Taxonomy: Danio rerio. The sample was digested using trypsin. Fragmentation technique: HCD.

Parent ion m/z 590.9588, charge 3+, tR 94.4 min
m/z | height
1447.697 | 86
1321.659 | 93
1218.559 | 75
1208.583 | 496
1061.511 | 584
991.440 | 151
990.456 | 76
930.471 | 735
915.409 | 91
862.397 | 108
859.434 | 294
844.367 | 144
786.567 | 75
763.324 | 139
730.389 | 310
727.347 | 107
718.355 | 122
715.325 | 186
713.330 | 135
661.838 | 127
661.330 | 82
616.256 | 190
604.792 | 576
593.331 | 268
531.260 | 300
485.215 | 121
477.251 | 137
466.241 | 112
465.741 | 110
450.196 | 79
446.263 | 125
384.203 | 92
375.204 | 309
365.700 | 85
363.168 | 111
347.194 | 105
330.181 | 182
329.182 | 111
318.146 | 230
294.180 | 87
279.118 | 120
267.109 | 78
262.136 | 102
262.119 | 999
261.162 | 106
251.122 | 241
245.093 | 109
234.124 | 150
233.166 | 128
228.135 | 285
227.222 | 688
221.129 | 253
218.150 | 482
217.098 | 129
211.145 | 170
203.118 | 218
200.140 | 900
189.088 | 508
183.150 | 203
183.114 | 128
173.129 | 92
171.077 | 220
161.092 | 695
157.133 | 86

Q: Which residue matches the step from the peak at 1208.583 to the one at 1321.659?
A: Spacing 113.076 -> leucine or isoleucine (L/I), residue mass 113.084.

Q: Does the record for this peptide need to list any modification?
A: No, none.

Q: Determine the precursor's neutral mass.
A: Applying (m/z − 1.00728) × 3 yields 1769.855 Da.

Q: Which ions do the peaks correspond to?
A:
- a2, 161.092
- b2-H2O, 171.077
- b2, 189.088
- y2-H2O, 200.140
- y2, 218.150
- internal NI, 228.135
- internal IF-CO, 233.166
- internal FN-CO, 234.124
- internal FM-CO, 251.122
- internal IF, 261.162
- internal FN, 262.119
- internal EH, 267.109
- internal FM, 279.118
- b3-H2O, 318.146
- y3-H2O, 329.182
- y3, 347.194
- internal TFN, 363.168
- y6^2, 365.700
- internal FNI, 375.204
- internal HFV, 384.203
- y4, 446.263
- b4, 450.196
- y8^2, 465.741
- y8^2 M+1, 466.241
- internal AEHF, 485.215
- y9^2, 531.260
- y5, 593.331
- y10^2, 604.792
- y11^2, 661.330
- y11^2 M+1, 661.838
- y12^2, 718.355
- y6, 730.389
- y7, 859.434
- y8, 930.471
- y9, 1061.511
- y10, 1208.583
- y11, 1321.659

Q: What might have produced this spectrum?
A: STFNIFMAEHFVEAK
ID confidence: near certain